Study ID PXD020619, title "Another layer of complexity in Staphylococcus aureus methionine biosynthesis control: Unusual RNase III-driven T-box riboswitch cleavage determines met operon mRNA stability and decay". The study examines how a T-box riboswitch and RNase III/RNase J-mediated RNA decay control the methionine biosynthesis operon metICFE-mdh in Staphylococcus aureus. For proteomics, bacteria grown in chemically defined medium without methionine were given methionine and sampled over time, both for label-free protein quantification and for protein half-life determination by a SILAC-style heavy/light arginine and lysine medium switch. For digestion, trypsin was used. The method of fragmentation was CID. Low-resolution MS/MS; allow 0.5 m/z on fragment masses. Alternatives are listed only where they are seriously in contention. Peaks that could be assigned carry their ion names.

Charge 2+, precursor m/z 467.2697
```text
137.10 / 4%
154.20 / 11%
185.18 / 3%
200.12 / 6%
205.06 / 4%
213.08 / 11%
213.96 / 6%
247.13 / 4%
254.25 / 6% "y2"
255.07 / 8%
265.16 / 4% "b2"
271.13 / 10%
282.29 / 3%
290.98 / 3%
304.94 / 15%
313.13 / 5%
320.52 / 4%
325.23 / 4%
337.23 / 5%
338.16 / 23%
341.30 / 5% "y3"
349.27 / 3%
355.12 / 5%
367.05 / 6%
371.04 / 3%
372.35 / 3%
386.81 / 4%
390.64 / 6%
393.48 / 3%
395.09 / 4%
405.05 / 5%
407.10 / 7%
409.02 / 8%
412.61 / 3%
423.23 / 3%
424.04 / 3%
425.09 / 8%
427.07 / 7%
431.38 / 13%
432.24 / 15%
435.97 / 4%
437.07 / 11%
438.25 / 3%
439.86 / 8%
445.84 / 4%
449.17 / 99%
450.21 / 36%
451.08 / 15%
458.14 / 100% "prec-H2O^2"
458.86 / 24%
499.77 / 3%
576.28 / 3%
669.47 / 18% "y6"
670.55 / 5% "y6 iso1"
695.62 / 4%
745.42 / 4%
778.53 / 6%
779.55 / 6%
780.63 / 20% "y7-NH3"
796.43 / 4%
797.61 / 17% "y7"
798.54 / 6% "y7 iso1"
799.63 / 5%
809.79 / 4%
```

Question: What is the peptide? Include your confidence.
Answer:
#1 K[Label:13C(6)15N(2)]QAQESVK[Label:13C(6)15N(2)] [fairly high]

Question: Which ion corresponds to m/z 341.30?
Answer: The ion y3 gives the peak at m/z 341.30; it corresponds to the last 3 residues (SVK), charge 1+.

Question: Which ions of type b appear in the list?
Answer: b2.